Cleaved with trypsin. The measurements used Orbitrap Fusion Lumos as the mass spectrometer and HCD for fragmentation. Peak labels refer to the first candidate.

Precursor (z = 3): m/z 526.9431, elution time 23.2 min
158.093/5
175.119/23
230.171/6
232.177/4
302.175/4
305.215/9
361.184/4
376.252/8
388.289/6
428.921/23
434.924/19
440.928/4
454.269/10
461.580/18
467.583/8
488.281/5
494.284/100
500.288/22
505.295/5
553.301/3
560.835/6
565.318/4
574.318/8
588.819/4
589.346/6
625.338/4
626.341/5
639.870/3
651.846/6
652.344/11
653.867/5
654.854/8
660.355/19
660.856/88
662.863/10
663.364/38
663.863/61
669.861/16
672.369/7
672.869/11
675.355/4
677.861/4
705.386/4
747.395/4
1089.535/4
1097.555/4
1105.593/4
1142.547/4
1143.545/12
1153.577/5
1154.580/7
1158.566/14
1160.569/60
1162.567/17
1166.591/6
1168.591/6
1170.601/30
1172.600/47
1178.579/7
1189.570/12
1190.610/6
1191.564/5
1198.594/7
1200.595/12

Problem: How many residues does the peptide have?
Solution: The peptide has 9 residues.

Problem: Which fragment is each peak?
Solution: y1 (175.119); y3 (361.184); y6++ (454.269); b1 (376.252); b2 (505.295); y1-NH3 (158.093); y8-H3PO4 (1105.593); y8-H3PO4++ (553.301); b3-H3PO4 (574.318); b6-H3PO4++ (560.835); b7-H3PO4++ (589.346); b8-H3PO4++ (653.867); parent-H3PO4+++ (494.284); cleaved tag (305.215)

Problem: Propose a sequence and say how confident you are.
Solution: (tmtpro)-AES(ph)GGK(tmtpro)GER (0.99)

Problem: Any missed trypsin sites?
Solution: 1 altogether: after K6.

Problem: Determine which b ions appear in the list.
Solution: b1 and b2.

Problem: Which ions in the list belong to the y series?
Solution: y1, y3 and y6.